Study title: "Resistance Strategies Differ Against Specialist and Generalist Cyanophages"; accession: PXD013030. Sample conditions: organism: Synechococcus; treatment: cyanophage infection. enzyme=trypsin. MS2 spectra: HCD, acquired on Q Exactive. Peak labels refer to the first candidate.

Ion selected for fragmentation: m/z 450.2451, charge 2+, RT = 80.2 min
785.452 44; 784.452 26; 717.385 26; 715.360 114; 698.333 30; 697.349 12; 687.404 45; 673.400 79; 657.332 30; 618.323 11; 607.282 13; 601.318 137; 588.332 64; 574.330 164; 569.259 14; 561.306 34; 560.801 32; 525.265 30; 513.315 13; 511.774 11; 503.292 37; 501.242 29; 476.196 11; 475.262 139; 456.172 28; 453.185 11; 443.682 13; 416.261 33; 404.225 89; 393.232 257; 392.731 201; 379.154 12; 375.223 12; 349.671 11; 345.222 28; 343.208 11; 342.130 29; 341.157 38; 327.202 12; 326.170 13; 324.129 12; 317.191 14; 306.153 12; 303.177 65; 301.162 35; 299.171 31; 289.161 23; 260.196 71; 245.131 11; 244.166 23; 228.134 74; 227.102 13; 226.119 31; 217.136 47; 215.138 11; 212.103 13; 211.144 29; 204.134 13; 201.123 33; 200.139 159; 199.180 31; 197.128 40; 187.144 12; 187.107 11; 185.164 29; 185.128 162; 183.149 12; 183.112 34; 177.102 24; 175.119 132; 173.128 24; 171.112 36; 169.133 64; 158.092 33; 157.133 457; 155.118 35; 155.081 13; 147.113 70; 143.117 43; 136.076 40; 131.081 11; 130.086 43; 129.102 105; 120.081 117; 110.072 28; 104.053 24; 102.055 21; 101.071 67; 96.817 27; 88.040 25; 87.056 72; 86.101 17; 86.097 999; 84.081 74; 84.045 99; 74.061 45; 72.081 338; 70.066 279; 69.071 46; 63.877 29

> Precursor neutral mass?
Using (m/z − 1.00728) × 2, the mass is 898.476 Da.

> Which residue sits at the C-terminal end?
Lysine, i.e. K.

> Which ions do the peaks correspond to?
* 147.113 = y(1) +K
* 260.196 = y(2) +L
* 375.223 = y(3) +D
* 601.318 = y(5) +PE
* 301.162 = y(5)^2+
* 715.360 = y(6) +N
* 185.128 = b(2) +AI
* 299.171 = b(3) +N
* 525.265 = b(5) +PE
* 129.102 = y(1)-H2O
* 130.086 = y(1)-NH3
* 697.349 = y(6)-H2O
* 698.333 = y(6)-NH3
* 349.671 = y(6)-NH3^2+
* 157.133 = a(2)
* 342.130 = internal-PED
* 456.172 = internal-NPED
* 70.066 = Imm-P
* 84.045 = Imm-E-H2O
* 84.081 = Imm-K-NH3
* 86.097 = Imm-L/I
* 87.056 = Imm-N
* 88.040 = Imm-D
* 102.055 = Imm-E

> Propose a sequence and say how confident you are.
AINPEDLK [high]

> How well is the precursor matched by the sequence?
The calculated m/z is 450.2453, so the error is -0.4 ppm.

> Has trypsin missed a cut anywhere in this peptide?
No, none.

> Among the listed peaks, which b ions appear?
b2, b3 and b5.